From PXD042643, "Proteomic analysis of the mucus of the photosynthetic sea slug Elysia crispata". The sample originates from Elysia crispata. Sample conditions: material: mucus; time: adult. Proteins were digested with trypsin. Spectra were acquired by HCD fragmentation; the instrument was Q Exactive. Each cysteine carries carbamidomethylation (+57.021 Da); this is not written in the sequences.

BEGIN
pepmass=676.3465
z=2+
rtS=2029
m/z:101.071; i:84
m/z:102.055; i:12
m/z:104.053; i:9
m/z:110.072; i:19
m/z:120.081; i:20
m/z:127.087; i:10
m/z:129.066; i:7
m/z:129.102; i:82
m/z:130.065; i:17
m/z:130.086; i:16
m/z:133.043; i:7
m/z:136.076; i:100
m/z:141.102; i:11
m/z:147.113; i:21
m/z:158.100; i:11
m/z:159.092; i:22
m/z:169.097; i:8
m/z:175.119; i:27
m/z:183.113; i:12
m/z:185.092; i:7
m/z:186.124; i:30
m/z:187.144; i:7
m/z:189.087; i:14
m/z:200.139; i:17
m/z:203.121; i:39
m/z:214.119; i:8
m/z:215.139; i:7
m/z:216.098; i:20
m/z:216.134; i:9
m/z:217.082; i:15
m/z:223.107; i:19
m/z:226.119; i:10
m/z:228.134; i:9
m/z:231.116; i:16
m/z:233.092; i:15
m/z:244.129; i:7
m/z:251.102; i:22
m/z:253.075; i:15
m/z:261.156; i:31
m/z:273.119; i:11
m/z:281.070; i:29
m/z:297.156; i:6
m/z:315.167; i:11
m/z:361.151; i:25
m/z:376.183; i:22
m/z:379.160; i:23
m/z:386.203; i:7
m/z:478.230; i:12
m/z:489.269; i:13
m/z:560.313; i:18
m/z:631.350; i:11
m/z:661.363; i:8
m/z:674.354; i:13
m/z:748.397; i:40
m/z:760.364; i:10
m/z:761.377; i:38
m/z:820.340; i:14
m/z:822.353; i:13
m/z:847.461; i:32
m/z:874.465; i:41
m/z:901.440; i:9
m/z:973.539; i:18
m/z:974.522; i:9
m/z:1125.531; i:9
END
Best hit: YSQVLSNALDNK 99%
Mods: none
Elemental formula: C58H94N16O21
Monoisotopic mass: 1350.6779 Da
Precursor error: +0.4 ppm
Intensity explained: 52%
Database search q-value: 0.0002
Protein match: Small ribosomal subunit protein uS13 (RRG08_053432, A0AAE0ZFM5)
Location: 95-106
Taxon: Elysia crispata
Measured neutral mass: 1350.678 Da
Stretches of unproven order: Y1-S2
What each peak is:
147.11 y1
261.16 y2
376.18 y3
489.27 y4
560.31 y5
674.35 y6
761.38 y7
874.47 y8
973.54 y9
251.10 b2
379.16 b3
478.23 b4
129.10 y1-H2O
130.09 y1-NH3
244.13 y2-NH3
233.09 b2-H2O
361.15 b3-H2O
223.11 a2
273.12 internal SNA
297.16 internal SQV-H2O
315.17 internal SQV
386.20 internal LSNA
101.07 Imm-Q
136.08 Imm-Y